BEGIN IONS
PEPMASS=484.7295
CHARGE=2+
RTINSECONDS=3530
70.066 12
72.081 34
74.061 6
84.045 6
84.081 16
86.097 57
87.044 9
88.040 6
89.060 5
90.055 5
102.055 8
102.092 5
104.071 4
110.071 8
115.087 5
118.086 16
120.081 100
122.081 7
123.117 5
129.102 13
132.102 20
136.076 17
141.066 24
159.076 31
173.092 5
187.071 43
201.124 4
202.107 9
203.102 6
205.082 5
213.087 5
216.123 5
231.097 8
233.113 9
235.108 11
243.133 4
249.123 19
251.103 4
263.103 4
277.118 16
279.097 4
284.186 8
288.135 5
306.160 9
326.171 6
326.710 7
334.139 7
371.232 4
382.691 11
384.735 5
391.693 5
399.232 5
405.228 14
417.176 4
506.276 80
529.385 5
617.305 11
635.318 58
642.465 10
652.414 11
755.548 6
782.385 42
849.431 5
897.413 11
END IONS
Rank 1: ADFETVRM
Confidence in the match: firm
PTMs: none
Molecular formula: C41H65N11O14S
Calculated mass: 967.4433 Da
Precursor mass error: +1.2 ppm
Protein: Actin-related protein 2 (ACTR2, P61160)
Neutral mass: 967.444 Da
Stretches of unproven order: R7-M8
Fragment matches: 72.081 Imm-V | 74.061 Imm-T | 84.045 Imm-E-H2O | 88.040 Imm-D | 102.055 Imm-E | 120.081 Imm-F | 159.076 a2 | 187.071 b2 | 201.124 internal TV | 203.102 internal ET-CO | 213.087 internal ET-H2O | 231.097 internal ET | 235.108 internal DF-CO | 249.123 internal FE-CO | 263.103 internal DF | 277.118 internal FE | 306.160 y2 | 334.139 b3 | 382.691 y6-H2O^2 | 391.693 y6^2 | 405.228 y3 | 506.276 y4 | 617.305 y5-H2O | 635.318 y5 | 782.385 y6 | 897.413 y7

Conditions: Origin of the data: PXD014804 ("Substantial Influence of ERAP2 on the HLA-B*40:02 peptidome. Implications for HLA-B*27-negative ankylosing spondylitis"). Taxonomy: Homo sapiens. Experimental condition: strain: HMy2.C1R transfected with HLA-B*40:02; material: B lymphoblastoid cells; extract: HLA class I-bound peptides (W6/32 immunoaffinity, acid elution). Undigested sample; no protease applied. These are HCD spectra acquired on Q Exactive.